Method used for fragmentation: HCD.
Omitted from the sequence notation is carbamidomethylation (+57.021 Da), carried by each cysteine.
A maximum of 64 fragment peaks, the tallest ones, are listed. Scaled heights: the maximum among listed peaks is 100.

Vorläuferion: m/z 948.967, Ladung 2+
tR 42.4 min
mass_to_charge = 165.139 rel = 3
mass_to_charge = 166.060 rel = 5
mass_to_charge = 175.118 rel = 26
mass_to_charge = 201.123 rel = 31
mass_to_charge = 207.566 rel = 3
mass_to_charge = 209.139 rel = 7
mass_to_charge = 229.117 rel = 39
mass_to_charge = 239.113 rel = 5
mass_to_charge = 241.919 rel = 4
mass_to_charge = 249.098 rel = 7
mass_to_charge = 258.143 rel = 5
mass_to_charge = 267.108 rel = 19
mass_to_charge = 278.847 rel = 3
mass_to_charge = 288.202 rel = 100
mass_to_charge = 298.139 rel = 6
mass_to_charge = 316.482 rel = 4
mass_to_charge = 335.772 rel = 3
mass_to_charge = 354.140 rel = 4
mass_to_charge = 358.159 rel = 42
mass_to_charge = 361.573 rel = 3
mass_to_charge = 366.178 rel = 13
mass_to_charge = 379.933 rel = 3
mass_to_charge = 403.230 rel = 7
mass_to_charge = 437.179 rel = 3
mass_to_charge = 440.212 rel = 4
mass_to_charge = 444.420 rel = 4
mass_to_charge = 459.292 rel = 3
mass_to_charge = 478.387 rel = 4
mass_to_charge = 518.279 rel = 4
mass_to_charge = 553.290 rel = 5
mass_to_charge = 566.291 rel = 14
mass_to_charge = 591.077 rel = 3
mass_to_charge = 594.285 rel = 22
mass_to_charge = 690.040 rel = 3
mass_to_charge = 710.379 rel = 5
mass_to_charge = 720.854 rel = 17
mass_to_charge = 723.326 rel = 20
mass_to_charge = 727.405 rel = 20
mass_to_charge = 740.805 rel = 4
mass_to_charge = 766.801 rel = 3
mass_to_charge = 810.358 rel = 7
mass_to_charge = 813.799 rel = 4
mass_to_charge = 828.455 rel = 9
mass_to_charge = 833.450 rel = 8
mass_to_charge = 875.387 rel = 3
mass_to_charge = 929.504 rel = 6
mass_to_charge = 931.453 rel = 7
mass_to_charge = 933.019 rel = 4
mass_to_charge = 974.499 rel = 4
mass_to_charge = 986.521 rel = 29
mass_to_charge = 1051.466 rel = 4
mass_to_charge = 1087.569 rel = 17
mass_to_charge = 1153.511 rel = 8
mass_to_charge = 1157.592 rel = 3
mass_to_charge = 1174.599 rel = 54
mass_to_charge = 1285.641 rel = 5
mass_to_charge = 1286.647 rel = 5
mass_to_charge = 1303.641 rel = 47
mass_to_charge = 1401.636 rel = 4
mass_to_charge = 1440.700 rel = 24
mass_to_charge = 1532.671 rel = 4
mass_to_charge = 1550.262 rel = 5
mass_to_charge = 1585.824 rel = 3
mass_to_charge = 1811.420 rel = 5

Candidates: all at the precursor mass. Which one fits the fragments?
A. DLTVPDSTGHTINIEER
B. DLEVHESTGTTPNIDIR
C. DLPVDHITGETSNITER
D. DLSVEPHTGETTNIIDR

The answer is B.

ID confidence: 99%
Peak assignments: 175.118 [y1], 201.123 [a2], 229.117 [b2], 239.113 [internal HE-CO], 249.098 [internal HE-H2O], 267.108 [internal HE], 288.202 [y2], 354.140 [internal HES], 358.159 [b3], 366.178 [internal EVH], 403.230 [y3], 440.212 [internal PNID], 566.291 [a5], 594.285 [b5], 710.379 [y6-NH3], 720.854 [y13 2+], 723.326 [b6], 727.405 [y6], 810.358 [b7], 828.455 [y7], 929.504 [y8], 986.521 [y9], 1051.466 [b10-H2O], 1087.569 [y10], 1174.599 [y11], 1285.641 [y12-H2O], 1286.647 [y12-H2O isotope], 1303.641 [y12], 1440.700 [y13]